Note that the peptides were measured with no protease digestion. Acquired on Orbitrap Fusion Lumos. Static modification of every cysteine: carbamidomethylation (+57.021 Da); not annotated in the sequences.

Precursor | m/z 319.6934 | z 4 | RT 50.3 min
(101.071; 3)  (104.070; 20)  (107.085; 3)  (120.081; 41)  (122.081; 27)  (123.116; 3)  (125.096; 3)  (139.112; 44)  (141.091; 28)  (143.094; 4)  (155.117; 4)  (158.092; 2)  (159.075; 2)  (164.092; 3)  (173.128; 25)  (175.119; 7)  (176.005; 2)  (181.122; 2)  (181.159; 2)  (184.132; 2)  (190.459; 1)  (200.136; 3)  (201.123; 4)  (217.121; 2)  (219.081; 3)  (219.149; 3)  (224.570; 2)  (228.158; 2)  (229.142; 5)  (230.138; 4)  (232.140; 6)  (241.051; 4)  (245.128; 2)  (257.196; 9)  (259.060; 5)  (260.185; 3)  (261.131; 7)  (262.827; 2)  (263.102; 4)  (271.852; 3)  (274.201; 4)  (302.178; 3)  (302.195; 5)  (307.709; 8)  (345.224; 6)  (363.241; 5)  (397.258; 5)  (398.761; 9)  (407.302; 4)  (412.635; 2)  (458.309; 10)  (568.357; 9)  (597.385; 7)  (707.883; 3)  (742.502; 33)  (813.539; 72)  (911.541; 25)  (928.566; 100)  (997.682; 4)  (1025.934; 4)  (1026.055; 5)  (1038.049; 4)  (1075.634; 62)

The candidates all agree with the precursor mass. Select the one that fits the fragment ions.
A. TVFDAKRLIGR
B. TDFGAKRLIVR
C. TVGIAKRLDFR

TVFDAKRLIGR, choice A.

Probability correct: 99%
Peak assignments: Imm-F = 120.081, y1-NH3 = 158.092, a2 = 173.128, y1 = 175.119, b2 = 201.123, y2 = 232.140, int(FD) = 263.102, y7+++ = 271.852, y5++ = 307.709, y3 = 345.224, y6-NH3++ = 363.241, y7-NH3++ = 398.761, y4 = 458.309, y5-NH3 = 597.385, y6 = 742.502, y7 = 813.539, y8-NH3 = 911.541, y8 = 928.566, y9 = 1075.634